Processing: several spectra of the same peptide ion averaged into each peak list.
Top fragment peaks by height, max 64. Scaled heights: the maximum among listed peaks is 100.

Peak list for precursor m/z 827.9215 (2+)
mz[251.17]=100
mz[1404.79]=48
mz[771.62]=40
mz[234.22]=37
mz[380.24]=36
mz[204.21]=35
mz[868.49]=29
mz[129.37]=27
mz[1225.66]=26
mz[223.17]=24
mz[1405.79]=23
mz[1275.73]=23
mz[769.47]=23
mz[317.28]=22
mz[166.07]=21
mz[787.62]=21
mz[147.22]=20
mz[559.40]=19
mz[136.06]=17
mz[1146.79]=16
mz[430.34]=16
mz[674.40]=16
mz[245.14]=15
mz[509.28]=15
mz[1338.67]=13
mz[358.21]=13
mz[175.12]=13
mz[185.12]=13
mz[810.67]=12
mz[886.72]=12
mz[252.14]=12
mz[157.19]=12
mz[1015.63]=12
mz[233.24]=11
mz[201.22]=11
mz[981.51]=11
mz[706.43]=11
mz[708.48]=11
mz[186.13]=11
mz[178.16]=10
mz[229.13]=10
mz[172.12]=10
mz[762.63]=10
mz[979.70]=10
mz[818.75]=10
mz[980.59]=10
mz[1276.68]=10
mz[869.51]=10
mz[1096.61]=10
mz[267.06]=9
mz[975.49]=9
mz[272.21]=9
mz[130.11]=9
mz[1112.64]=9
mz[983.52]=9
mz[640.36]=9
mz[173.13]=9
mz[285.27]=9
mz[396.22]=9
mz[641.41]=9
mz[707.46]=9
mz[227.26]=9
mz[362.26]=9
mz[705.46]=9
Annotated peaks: {"147.22": "y1", "204.21": "y2", "223.17": "a2", "233.24": "b2-H2O", "251.17": "b2", "317.28": "y3", "362.26": "b3-H2O", "380.24": "b3", "430.34": "y4", "509.28": "b4", "559.40": "y5", "640.36": "b5", "674.40": "y6", "769.47": "b6", "771.62": "y13++", "787.62": "y7", "868.49": "b7", "869.51": "b7 iso1", "886.72": "y8", "981.51": "b8", "1015.63": "y9", "1096.61": "b9", "1146.79": "y10", "1225.66": "b10", "1275.73": "y11", "1276.68": "y11 iso1", "1338.67": "b11", "1404.79": "y12", "1405.79": "y12 iso1"}
Candidates, best first:
* LHEEMEVLDELLGK [very high, 99%]
Elemental formula: C72H119N17O25S
Theoretical neutral mass: 1653.8284 Da
Share of listed intensity explained: 61%
Backbone bonds with an ion: 13 of 13

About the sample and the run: The biological source of the sample is Zea mays. Fragmentation type: HCD. Fragment m/z values are accurate only to about 0.5.